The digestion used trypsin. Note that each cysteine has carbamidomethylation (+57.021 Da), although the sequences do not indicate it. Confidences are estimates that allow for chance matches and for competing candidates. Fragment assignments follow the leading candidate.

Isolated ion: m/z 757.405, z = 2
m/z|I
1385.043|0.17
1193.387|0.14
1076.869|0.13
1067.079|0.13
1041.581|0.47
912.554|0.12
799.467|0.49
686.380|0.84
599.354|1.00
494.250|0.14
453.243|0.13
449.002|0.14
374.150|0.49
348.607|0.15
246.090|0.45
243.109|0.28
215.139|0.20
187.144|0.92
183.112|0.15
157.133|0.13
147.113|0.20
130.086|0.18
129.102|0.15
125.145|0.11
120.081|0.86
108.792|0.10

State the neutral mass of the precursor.
1512.795 Da, calculated as (m/z − 1.00728) × 2.

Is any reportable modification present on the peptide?
The answer is no.

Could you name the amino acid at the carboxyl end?
K, that is, lysine.

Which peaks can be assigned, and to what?
y_1	147.11
y_6	599.35
y_7	686.38
y_8	799.47
y_9	912.55
y_10	1041.58
b_2	246.09
b_3	374.15
y_1-H2O	129.10
y_1-NH3	130.09
internal NQ	243.11
internal PAGNL	453.24

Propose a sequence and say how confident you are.
1. MNQVELLSPAGNLK | 0.99

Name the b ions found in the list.
b2 and b3.

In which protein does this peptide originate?
tRNA hydroxylation protein P (trhP, P56113, Helicobacter pylori), residues 1 to 14.